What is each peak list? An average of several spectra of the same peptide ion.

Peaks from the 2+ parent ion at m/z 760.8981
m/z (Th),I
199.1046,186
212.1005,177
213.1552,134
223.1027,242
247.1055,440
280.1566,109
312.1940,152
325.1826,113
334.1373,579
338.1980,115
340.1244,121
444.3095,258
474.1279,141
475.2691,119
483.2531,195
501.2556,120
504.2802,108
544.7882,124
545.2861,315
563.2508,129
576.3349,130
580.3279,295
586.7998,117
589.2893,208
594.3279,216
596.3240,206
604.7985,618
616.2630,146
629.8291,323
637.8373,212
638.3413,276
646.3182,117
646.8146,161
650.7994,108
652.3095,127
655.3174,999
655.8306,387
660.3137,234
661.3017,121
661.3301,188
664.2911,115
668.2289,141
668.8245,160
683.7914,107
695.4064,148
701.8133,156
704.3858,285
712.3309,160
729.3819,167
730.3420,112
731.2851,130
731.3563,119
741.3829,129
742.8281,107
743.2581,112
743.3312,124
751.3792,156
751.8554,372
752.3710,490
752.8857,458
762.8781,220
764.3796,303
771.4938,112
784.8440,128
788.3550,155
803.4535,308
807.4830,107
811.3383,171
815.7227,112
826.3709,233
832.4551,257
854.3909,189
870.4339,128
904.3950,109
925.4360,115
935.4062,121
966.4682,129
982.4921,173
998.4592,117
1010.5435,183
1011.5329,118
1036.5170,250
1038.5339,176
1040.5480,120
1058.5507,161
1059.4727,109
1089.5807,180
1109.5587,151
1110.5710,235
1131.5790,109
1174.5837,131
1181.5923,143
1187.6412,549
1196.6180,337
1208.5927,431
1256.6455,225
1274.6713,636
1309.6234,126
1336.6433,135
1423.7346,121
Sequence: PNISALVHQGAVSPM - very strong, 99%
Molecular formula: C66H109N19O20S; Explained intensity: 40%; Order taken from the database: Q9-A11, P14-M15
Annotation: 212.10 (b2), 247.11 (y2), 325.18 (b3), 334.14 (y3), 483.25 (b5), 544.79 (b11++), 594.33 (b12++), 596.32 (b6), 637.84 (b13++), 638.34 (b13++ iso1), 646.32 (y13-H2O++), 646.81 (y13-NH3++), 655.32 (y13++), 695.41 (b7), 751.86 (p-H2O++), 752.37 (p-NH3++), 752.89 (p-NH3++ iso1), 826.37 (y8), 832.46 (b8), 925.44 (y9), 1038.53 (y10), 1109.56 (y11), 1187.64 (b12), 1196.62 (y12), 1256.65 (b13-H2O), 1274.67 (b13), 1309.62 (y13), 1423.73 (y14)

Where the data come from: Species: Zea mays. Fragmented by CID.